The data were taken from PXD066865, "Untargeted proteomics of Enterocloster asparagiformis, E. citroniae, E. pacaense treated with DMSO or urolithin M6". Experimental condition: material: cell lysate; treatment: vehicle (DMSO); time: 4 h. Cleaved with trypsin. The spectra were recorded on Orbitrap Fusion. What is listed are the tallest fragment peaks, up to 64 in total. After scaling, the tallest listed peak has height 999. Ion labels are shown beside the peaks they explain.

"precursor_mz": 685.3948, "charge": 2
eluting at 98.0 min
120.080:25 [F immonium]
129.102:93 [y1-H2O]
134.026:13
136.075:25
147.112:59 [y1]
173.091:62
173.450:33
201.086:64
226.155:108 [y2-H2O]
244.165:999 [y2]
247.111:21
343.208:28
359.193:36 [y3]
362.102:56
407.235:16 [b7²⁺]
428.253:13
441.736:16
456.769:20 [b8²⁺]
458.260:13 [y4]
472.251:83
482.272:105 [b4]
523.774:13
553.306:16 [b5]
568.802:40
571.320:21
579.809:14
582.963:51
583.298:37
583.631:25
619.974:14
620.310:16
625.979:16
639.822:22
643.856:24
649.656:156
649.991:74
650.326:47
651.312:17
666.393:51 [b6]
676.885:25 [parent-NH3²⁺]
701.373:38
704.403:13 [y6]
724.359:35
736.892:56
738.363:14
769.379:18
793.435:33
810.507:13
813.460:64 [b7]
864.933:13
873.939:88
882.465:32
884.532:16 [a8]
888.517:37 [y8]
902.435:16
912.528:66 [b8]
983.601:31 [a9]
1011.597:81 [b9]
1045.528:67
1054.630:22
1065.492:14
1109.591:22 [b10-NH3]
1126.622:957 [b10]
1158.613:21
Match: RLPDAIFVVDPK, 99%
Modified residues: none
Precursor mass error: -1.1 ppm
Matched intensity: 66%
Bond coverage: 8 of 11
Protein's organism: [Clostridium] asparagiforme
Residues the ladder does not order: R1-D4